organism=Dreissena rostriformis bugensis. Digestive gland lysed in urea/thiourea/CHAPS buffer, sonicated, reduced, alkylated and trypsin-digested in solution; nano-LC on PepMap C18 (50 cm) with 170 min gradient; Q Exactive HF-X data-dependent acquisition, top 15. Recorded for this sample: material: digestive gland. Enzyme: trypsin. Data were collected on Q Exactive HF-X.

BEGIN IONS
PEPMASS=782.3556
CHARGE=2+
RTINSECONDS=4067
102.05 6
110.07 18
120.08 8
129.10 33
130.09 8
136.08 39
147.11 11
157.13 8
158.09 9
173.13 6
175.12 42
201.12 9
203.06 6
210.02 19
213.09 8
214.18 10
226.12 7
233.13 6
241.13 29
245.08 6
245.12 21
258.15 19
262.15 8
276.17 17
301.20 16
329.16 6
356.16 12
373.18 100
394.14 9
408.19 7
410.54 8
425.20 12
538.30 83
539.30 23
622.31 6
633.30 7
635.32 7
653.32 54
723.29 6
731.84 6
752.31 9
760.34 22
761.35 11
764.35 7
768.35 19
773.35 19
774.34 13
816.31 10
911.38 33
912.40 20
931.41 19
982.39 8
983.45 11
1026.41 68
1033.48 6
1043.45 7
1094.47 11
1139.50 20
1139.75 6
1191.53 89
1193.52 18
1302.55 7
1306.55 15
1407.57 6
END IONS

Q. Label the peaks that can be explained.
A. y1 +R (175.12) | y2 +S (262.15) | y4 +LY (538.30) | y5 +D (653.32) | y6 +D (768.35) | y7 +Y (931.41) | y8 +Y (1094.47) | y9 +P (1191.53) | y10 +D (1306.55) | y11 2+ +R (731.84) | b2 +TR (258.15) | b3 +D (373.18) | b5 +PY (633.30) | b7 +YD (911.38) | b8 +D (1026.41) | b9 +L (1139.50) | b10 +Y (1302.55) | y1-NH3 (158.09) | y2-NH3 (245.12) | y3-NH3 (408.19) | y5-H2O (635.32) | b2-NH3 (241.13) | b3-NH3 (356.16) | parent-H2O 2+ (773.35) | DP internal (213.09) | imm(Y) (136.08)

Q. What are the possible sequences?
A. TRDPYYDDLYSR
Certainty: very high

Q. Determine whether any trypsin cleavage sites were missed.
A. It contains 1, located after R2.

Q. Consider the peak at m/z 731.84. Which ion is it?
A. You are looking at y11 2+ at m/z 731.84, which corresponds to the last 11 residues (RDPYYDDLYSR), charge 2+.

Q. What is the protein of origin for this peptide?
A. Uncharacterized protein (DPMN_101644, A0A9D4LI39, Dreissena polymorpha), residues 202 to 213.

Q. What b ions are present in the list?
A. b2, b3, b5, b7, b8, b9 and b10.